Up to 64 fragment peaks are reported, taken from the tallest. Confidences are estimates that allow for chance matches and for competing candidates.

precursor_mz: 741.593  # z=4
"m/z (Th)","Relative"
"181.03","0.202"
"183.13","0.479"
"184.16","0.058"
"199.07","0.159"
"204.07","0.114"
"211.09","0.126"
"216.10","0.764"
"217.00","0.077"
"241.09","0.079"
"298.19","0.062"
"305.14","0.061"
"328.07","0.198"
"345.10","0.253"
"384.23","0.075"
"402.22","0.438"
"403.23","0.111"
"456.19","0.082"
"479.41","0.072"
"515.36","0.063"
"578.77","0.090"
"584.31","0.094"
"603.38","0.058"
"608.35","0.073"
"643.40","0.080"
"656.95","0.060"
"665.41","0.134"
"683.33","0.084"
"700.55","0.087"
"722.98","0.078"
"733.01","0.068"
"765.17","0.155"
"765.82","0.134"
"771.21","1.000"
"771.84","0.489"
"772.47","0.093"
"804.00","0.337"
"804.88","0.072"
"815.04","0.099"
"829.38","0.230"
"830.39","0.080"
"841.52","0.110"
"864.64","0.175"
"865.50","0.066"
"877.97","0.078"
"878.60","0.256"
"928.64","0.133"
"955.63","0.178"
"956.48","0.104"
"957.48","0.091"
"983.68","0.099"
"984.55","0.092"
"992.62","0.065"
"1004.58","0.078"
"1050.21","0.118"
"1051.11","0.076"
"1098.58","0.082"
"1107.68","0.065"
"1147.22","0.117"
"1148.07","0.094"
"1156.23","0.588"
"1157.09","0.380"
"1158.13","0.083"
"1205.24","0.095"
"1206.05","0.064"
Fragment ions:
216.10,b_2
1156.23,y_22-H3PO4²⁺ or y_21²⁺
402.22,y_4
804.00,y_22³⁺
345.10,b_3
829.38,y_9
328.07,b_3-NH3
199.07,b_2-NH3
665.41,y_13²⁺
928.64,y_18-H3PO4²⁺
1050.21,y_20-H3PO4²⁺
204.07,y_2
403.23,y_4 isotope
815.04,y_16-H3PO4²⁺
1205.24,y_22²⁺
772.47,y_8
957.48,y_10
643.40,y_7
830.39,y_9 isotope
722.98,y_14²⁺
384.23,y_4-H2O
479.41,y_10²⁺
733.01,y_20³⁺
992.62,y_19-H3PO4²⁺
1107.68,y_21-H3PO4²⁺
515.36,y_5
305.14,y_3
Best match: SQEPIPDDQKVS[+79.9663]DDDKEKGEGALPTGK
Match confidence: 99%
Modified residues: phosphorylation on S12
Molecular formula: C120H196N33O52P
Backbone bonds with an ion: 14 of 26
Organism: Homo sapiens
Measured neutral mass: 2962.343 Da

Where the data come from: Origin (species): Homo sapiens. MS/MS acquired on Orbitrap Fusion. Fragment tolerance: 0.5 m/z.